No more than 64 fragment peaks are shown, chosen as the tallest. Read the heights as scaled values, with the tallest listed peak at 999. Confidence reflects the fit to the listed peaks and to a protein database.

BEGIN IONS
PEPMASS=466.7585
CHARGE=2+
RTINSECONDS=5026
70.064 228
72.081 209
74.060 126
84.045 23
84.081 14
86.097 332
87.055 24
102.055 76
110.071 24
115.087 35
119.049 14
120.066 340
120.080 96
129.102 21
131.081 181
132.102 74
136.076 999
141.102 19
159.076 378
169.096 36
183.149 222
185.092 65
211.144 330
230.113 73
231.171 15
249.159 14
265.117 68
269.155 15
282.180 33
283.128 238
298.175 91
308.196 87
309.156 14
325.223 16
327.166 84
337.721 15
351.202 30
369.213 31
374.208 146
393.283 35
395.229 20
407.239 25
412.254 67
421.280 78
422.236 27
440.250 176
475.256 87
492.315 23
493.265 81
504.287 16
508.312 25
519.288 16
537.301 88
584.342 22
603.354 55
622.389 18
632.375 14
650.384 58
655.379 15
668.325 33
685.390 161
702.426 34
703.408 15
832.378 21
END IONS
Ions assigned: 70.064 is immonium P; 74.060 is immonium T; 86.097 is immonium L/I; 102.055 is y1-18; 120.066 is y1; 131.081 is a2; 136.076 is immonium Y; 141.102 is int. AP-28; 159.076 is b2; 169.096 is int. AP; 183.149 is int. PL-28; 211.144 is int. PL; 230.113 is b3; 265.117 is y2-18; 282.180 is int. APL; 283.128 is y2; 308.196 is int. PLP; 309.156 is b4-18; 327.166 is b4; 374.208 is int. PLY; 412.254 is a5; 421.280 is int. PLPL; 422.236 is b5-18; 440.250 is b5; 475.256 is y4-18; 493.265 is y4; 519.288 is b6-18; 537.301 is b6; 584.342 is int. PLPLY; 622.389 is a7; 632.375 is b7-18; 650.384 is b7; 685.390 is y6-18; 703.408 is y6
Likeliest peptide: SAAPLPLYT [0.99]
PTMs: none | Monoisotopic mass: 931.5015 Da | Precursor error: +1.0 ppm | Share of listed intensity explained: 81% | Bonds covered: 7 of 8 | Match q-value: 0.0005 | From protein: Histone deacetylase 4 (HDAC4, P56524) | Protein positions: 339-347 | Measured neutral mass: 931.502 Da

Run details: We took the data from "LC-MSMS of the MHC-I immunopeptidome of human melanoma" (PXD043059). The sample is from Homo sapiens. Sample details: extract: MHC class I immunoprecipitated peptides. Data were acquired on peptides that had not been treated with a protease. Mass spectrometer: orbitrap.